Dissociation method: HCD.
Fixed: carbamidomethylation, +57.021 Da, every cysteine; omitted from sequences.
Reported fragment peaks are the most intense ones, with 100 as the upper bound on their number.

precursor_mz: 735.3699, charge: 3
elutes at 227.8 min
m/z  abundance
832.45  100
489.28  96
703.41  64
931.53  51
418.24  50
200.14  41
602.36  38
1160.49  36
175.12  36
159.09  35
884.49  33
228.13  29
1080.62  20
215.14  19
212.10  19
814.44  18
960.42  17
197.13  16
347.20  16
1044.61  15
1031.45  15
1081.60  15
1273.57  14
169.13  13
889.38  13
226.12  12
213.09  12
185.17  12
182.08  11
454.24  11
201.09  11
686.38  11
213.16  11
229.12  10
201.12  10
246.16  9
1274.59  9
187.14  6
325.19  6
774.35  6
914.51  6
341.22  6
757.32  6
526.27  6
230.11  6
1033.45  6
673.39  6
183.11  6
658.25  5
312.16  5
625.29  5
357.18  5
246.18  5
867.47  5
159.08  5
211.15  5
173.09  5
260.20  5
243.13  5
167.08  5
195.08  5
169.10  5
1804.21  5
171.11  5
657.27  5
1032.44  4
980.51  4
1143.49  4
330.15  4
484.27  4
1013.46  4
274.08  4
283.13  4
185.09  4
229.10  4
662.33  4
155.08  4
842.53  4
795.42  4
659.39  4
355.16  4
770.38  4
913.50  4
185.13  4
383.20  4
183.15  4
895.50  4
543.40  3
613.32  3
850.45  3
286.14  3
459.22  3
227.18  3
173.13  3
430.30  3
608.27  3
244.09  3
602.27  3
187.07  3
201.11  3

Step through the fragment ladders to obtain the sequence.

For precursor m/z 735.3699 and charge 3+: neutral mass 2203.088 Da.

In the y series, reading runs from the C-terminus and begins at water plus a proton (19.018):
y1 175.12: +156.10 = R
y2 246.16: +71.04 = A
y3 347.20: +101.04 = T
y4 418.24: +71.04 = A
y5 489.28: +71.04 = A
y6 602.36: +113.08 = L/I
y7 703.41: +101.05 = T
y8 832.45: +129.04 = E
y9 931.53: +99.08 = V
y10 1044.61: +113.08 = L/I
How far from the last y ion to MH+? 1159.49 = an unassigned stretch

b ladder, read from the N-terminal end, beginning with a proton (1.007):
b? 774.35: +773.34 = an unassigned stretch
b? 889.38: +115.03 = D
b? 960.42: +71.04 = A
b? 1031.45: +71.03 = A
b? 1160.49: +129.04 = E
b? 1273.57: +113.08 = L/I

These singly charged ions give only part of the sequence: [gap 773.34]DAAELVETLAATAR. Leu and Ile weigh the same, so both are written L.

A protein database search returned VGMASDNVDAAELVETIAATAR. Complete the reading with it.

773.34 Da is VGMASDNV, whose residues add up to 773.338.
Peptide mass: 2203.079 Da (calculated).

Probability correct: 98%
Annotated peaks:
ion	m/z
y1	175.12
y2	246.16
y3	347.20
y4	418.24
y5	489.28
y6	602.36
y7	703.41
y8	832.45
y9	931.53
y10	1044.61
b8	774.35
b9	889.38
b10	960.42
b11	1031.45
b12	1160.49
b13	1273.57
y7-NH3	686.38
y8-H2O	814.44
b7-H2O	657.27
b7-NH3	658.25
b8-NH3	757.32
internal-AT-H2O	155.08
internal-AT	173.09
internal-IA	185.13
internal-LV-CO	185.17
internal-DA	187.07
internal-TI-CO	187.14
internal-TI-H2O	197.13
internal-AE	201.09
internal-VE-CO	201.12
internal-LV	213.16
internal-TI	215.14
internal-VE	229.12
internal-EL	243.13
internal-VDA	286.14
internal-VDAA	357.18